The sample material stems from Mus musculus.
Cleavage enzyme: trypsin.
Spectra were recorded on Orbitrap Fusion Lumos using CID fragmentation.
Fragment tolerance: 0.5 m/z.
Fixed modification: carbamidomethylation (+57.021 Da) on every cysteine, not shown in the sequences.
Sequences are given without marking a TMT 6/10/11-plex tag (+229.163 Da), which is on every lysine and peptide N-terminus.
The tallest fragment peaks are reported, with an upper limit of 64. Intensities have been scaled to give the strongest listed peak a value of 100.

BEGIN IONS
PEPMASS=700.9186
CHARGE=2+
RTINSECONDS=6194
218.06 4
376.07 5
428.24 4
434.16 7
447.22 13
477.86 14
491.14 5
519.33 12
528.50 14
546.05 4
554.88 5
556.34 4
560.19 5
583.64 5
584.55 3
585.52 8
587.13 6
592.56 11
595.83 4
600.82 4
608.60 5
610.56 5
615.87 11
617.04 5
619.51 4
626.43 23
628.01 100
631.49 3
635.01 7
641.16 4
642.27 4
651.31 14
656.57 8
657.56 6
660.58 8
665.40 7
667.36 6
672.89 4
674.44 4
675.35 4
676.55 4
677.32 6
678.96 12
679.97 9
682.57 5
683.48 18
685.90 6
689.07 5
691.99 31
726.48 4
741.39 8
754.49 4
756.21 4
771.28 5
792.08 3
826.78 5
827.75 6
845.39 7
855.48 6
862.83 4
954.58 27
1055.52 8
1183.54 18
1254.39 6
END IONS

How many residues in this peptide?
It has 11 residues.

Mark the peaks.
* 218.06 = y2
* 447.22 = y4
* 546.05 = y5
* 428.24 = b2
* 628.01 = b4
* 741.39 = b5
* 855.48 = b6
* 954.58 = b7
* 1183.54 = b9
* 642.27 = y6-H2O
* 756.21 = y7-NH3
* 691.99 = parent-H2O(2+)

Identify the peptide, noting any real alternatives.
1. VVTVLNVTQAQ | 99%

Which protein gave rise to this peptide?
Unconventional myosin-Ia (Myo1a, O88329), residues 329 to 339.

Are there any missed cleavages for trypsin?
None.